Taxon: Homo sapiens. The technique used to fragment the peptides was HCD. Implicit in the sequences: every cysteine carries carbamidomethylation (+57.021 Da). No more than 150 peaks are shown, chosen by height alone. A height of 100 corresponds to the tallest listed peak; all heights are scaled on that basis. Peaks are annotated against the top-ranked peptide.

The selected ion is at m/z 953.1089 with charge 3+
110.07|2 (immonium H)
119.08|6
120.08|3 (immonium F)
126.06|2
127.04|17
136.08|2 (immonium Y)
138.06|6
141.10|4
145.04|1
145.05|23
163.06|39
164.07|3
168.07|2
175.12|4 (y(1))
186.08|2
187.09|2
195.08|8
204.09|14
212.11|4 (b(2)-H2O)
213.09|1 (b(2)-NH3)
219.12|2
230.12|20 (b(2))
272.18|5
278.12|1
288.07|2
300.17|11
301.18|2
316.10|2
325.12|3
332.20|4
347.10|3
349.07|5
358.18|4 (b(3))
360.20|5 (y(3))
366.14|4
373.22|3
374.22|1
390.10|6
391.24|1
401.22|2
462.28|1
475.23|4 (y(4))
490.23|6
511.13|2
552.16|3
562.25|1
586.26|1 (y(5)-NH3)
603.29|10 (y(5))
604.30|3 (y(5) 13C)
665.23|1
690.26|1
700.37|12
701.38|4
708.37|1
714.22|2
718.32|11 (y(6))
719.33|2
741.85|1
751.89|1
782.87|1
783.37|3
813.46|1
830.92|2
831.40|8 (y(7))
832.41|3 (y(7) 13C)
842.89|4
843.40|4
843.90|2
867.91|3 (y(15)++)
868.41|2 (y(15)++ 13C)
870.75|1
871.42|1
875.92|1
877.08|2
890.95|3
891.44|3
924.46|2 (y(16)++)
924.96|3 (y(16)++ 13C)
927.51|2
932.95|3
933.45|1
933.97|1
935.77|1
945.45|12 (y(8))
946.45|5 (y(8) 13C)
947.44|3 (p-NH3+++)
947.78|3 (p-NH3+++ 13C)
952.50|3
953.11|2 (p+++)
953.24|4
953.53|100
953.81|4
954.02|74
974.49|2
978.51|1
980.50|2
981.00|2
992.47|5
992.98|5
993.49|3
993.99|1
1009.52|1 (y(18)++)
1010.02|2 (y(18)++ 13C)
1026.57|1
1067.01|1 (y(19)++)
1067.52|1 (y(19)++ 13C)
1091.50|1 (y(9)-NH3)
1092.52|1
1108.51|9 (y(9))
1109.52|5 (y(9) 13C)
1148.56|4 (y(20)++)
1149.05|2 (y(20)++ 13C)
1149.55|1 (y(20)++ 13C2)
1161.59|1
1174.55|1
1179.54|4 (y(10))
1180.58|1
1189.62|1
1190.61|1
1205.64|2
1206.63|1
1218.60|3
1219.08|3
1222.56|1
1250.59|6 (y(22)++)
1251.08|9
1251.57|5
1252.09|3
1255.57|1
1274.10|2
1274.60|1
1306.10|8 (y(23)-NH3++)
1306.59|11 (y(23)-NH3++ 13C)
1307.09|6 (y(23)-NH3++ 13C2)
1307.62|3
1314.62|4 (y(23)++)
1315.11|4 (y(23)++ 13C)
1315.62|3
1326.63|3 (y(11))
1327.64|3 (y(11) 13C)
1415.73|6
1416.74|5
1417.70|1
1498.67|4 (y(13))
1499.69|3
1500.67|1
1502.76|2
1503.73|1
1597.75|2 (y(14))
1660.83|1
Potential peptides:
  TQQGM[+15.9949]YDAVLHVGDFAYNLDQDNAR	very high, 99%
Mods: oxidation on M5; Monoisotopic mass: 2856.2773 Da; Explained intensity: 28%; Organism: Homo sapiens; Precursor neutral mass: 2856.305 Da